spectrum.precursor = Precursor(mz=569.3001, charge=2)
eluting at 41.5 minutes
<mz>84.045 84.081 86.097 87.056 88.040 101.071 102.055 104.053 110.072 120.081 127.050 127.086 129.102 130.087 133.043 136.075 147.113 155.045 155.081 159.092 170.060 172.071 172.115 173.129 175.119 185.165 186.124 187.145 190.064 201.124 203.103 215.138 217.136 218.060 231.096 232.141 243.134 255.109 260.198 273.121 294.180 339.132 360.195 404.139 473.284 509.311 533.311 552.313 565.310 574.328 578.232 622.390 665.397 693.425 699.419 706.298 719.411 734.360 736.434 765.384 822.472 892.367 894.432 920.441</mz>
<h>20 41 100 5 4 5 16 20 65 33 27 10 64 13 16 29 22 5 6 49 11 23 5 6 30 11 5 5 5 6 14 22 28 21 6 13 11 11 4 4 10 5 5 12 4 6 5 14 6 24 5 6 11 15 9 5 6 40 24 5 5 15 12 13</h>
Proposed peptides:
1) GNTEALSK(carb)FK | 90%
Chemical formula: C49H80N14O17 | Intensity explained: 40% | Bonds covered: 7 of 9 | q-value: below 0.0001 | Source protein: Actin-related protein 2 (DPMN_071390, A0A9D3Z2V3) | Protein positions: 332-341 | Organism: Dreissena polymorpha | Order taken from the database: G1-N2, S7-K8
Matched peaks:
ion	m/z
Imm-E-H2O	84.045
Imm-K-NH3	84.081
Imm-L/I	86.097
Imm-N	87.056
Imm-E	102.055
Imm-F	120.081
y1-H2O	129.102
y1-NH3	130.087
y1	147.113
b2-NH3	155.045
b2	172.071
b3-H2O	255.109
b3	273.121
y2	294.180
y4	552.313
y5	665.397
y6-NH3	719.411
y6	736.434

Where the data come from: Species sampled: Dreissena polymorpha. Proteins were digested with trypsin. What were the spectra measured on? Q Exactive HF.